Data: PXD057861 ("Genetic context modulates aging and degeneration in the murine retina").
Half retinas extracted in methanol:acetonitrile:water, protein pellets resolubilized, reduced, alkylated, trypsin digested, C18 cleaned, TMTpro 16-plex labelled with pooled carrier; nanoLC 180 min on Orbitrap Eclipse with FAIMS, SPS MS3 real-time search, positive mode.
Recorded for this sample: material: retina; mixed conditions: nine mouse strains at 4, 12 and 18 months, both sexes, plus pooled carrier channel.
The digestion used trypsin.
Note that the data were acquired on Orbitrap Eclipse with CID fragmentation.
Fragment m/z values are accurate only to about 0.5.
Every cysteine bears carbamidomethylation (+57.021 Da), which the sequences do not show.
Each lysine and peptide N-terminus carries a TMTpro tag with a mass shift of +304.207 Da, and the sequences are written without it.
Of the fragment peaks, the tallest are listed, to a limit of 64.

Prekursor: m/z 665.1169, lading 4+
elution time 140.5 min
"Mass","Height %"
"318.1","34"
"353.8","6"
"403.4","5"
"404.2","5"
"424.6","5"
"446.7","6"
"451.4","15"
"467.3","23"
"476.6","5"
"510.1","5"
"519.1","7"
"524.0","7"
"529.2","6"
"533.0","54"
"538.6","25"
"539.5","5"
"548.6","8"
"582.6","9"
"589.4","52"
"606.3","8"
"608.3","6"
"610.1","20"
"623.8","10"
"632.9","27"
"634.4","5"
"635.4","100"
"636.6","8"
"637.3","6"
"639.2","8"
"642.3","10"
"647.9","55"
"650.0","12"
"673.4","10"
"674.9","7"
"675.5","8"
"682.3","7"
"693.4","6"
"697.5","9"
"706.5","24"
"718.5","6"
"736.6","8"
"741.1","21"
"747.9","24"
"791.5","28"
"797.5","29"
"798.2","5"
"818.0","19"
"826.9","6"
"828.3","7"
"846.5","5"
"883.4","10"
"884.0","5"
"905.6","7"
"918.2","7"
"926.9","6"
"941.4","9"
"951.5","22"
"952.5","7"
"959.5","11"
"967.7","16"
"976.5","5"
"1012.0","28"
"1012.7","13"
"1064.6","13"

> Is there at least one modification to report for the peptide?
No modification to report.

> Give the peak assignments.
635.4 y3 | 647.9 y10²⁺ | 533.0 b7²⁺ | 589.4 b8²⁺ | 318.1 y3²⁺ | 797.5 y13²⁺ | 791.5 b12²⁺ | 1012.0 b17²⁺ | 632.9 b9²⁺ | 706.5 y4 | 747.9 b11²⁺ | 951.5 b6 | 741.1 y12²⁺ | 818.0 b13-H2O²⁺ | 967.7 b16-H2O²⁺ | 451.4 y1 | 1064.6 b7 | 673.4 b10-H2O²⁺ | 883.4 b14²⁺ | 582.6 y9²⁺ | 697.5 y11²⁺ | 675.5 b3-H2O | 952.5 b6 13C | 353.8 y4²⁺ | 693.4 b3 | 403.4 y5²⁺

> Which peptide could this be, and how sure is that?
DSWNSGIISVMSALSVAPSK
Assignment confidence: 99%

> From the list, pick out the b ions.
b3, b6, b7, b8, b9, b11, b12, b14 and b17.

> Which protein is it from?
MICOS complex subunit MIC13 (Micos13, Q8R404), residues 83 to 102.

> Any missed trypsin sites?
Missed cleavages: none.